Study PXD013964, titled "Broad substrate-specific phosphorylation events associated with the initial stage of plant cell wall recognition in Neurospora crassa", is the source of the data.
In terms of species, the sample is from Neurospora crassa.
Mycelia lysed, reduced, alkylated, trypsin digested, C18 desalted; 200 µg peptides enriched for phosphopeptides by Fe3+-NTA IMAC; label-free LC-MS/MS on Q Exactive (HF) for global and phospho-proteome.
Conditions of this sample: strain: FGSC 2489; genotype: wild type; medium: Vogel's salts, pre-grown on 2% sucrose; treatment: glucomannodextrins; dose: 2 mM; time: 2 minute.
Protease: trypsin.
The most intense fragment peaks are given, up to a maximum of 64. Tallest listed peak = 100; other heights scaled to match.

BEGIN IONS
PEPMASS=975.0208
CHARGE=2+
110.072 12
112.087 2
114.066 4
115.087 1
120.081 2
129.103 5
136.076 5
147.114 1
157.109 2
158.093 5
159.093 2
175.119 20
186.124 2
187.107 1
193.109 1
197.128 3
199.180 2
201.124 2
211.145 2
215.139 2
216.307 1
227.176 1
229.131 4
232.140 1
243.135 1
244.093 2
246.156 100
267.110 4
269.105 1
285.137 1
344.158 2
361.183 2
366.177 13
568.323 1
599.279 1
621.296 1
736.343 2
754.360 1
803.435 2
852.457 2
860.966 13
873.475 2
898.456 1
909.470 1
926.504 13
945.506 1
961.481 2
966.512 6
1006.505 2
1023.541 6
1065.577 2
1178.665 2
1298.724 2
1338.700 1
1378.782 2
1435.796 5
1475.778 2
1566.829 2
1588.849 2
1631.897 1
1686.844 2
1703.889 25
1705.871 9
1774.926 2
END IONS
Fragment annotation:
175.119  y1+
246.156  y2+
361.183  y3+
926.504  y8+
860.966  y15++
366.177  b3+
754.360  b7+
1023.541  b9+
1475.778  b13+
1588.849  b14+
1703.889  b15+
1774.926  b16+
157.109  y1-H2O+
158.093  y1-NH3+
229.131  y2-NH3+
344.158  y3-NH3+
909.470  y8-NH3+
1065.577  y9-NH3+
1178.665  y10-NH3+
1378.782  y12-NH3+
1435.796  y13-NH3+
1566.829  y14-NH3+
736.343  b7-H2O+
1006.505  b9-NH3+
201.124  a2+
966.512  p-NH3++
199.180  internal LL-CO
227.176  internal LL
267.110  internal EH
269.105  internal HM
110.072  imm H
112.087  imm R-NH3
First choice: VEHMGSLLRPQNLLDAR
Match confidence: confident, 99%
Modifications: none
Calculated mass: 1948.0313 Da
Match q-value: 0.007
From protein: 5-methyltetrahydropteroyltriglutamate-homocysteine methyltransferase (NCU08434, Q1K8P1)
Residues: 6-22
Order taken from the database: V1-E2, M4-L7, L8-R9, P10-L13